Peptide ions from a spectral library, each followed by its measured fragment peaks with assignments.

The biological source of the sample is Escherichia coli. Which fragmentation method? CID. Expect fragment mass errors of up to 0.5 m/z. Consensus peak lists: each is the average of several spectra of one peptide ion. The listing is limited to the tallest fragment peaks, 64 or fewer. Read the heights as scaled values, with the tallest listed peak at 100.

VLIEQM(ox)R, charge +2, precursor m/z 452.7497
175.30 = 14 (y1)
185.20 = 9 (a2)
213.10 = 13 (b2)
213.90 = 2
243.30 = 2
251.10 = 6
279.10 = 4
281.20 = 3 (y4-H2O++)
305.30 = 4
322.30 = 5 (y2)
326.00 = 3
346.80 = 12 (y5++)
350.10 = 3
386.40 = 7
401.20 = 2
403.30 = 5 (y6++)
417.20 = 4
418.30 = 19
419.10 = 1
421.80 = 4
432.10 = 2 (y3-H2O)
435.20 = 100
436.10 = 15
443.60 = 2
579.20 = 34 (y4)
580.40 = 9
583.10 = 2
692.30 = 92 (y5)
693.30 = 23 (y5 M+1)
730.30 = 2 (b6)
Reliability: 99%